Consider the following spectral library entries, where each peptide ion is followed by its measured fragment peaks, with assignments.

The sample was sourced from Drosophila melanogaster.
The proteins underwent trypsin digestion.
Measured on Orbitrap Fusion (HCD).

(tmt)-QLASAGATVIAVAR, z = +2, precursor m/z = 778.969
m=120.081;h=3
m=155.081;h=5
m=158.092;h=7 "y1-17"
m=171.113;h=3 "int. AV"
m=173.149;h=5
m=175.107;h=3
m=175.119;h=51 "y1"
m=175.156;h=5
m=176.159;h=8
m=186.153;h=4
m=188.159;h=9
m=212.103;h=5
m=229.129;h=12 "y2-17"
m=229.166;h=3
m=230.170;h=100 "tag ion"
m=246.155;h=8 "y2"
m=247.196;h=10
m=248.180;h=10
m=254.149;h=4
m=273.212;h=3
m=284.196;h=4 "int. VIA"
m=288.203;h=4
m=301.243;h=3
m=328.197;h=4 "y3-17"
m=330.233;h=39 "a1"
m=331.217;h=4
m=343.254;h=4
m=345.224;h=4 "y3"
m=358.228;h=91 "b1"
m=359.212;h=5
m=361.198;h=3
m=370.171;h=3
m=376.275;h=15
m=379.223;h=9
m=382.208;h=3
m=414.742;h=8
m=416.260;h=10 "y4"
m=428.249;h=9
m=443.317;h=13 "a2"
m=456.260;h=21
m=464.269;h=4
m=465.265;h=12
m=469.239;h=4
m=471.312;h=44 "b2"
m=489.359;h=3
m=491.796;h=3
m=505.794;h=23
m=514.354;h=6 "a3"
m=514.800;h=3
m=521.291;h=5
m=529.344;h=7 "y5"
m=540.277;h=3
m=542.349;h=29 "b3"
m=601.386;h=4 "a4"
m=611.369;h=3 "b4-18"
m=615.373;h=5
m=628.413;h=5 "y6"
m=629.381;h=21 "b4"
m=634.375;h=3
m=649.349;h=3
m=653.361;h=6
m=664.385;h=4
m=672.423;h=3 "a5"
m=682.408;h=4 "b5-18"
m=700.418;h=16 "b5"
m=729.462;h=5 "y7"
m=745.427;h=15
m=746.430;h=26
m=756.953;h=5
m=757.438;h=15 "b6"
m=769.963;h=7 "precursor-18(2+)"
m=770.456;h=14 "precursor-17(2+)"
m=800.498;h=5 "y8"
m=828.476;h=16 "b7"
m=857.519;h=24 "y9"
m=863.444;h=3
m=885.497;h=4
m=911.514;h=21 "b8-18"
m=928.557;h=20 "y10"
m=929.521;h=26 "b8"
m=1010.581;h=15 "b9-18"
m=1015.588;h=42 "y11"
m=1028.592;h=20 "b9"
m=1068.616;h=3 "y12-18"
m=1086.624;h=56 "y12"
m=1141.676;h=9 "b10"
m=1199.708;h=53 "y13"
m=1212.712;h=8 "b11"
m=1310.744;h=6
m=1311.785;h=3 "b12"
m=1327.766;h=17
m=1332.722;h=4
m=1333.722;h=4
m=1334.728;h=6
m=1381.780;h=5
m=1382.780;h=5
m=1384.792;h=5
m=1398.803;h=24
m=1399.803;h=53
m=1401.810;h=47
Estimated confidence: firm